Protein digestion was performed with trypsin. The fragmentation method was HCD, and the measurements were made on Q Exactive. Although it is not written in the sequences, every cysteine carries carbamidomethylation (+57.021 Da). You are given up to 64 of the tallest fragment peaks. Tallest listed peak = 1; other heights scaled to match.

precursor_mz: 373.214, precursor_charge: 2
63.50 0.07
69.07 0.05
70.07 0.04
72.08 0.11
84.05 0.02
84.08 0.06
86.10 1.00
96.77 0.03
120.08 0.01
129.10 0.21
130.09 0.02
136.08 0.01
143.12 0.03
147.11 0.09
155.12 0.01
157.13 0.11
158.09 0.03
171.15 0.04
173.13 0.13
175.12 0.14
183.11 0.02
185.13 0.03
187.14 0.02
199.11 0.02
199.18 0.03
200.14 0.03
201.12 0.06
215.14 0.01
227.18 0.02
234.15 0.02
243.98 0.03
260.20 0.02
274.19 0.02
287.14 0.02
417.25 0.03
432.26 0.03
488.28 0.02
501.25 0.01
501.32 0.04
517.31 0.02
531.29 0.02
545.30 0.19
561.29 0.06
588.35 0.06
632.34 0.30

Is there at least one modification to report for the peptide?
Negative.

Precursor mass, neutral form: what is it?
(m/z − 1.00728) × 2 = 744.413 Da.

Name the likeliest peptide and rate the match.
ISGALER
Confidence: high, 98%

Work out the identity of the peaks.
* 86.10 = Imm-L/I
* 632.34 = y6
* 545.30 = y5
* 175.12 = y1
* 173.13 = a2
* 157.13 = AL-CO internal
* 201.12 = b2
* 185.13 = AL internal
* 158.09 = y1-NH3
* 417.25 = y3
* 84.05 = Imm-E-H2O
* 287.14 = y2-NH3
* 488.28 = y4
* 183.11 = b2-H2O

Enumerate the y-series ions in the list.
y1, y3, y4, y5 and y6.

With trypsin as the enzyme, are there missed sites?
No.

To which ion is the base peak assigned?
It is Imm-L/I at m/z 86.10: the immonium ion of leucine or isoleucine.

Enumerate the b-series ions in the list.
b2.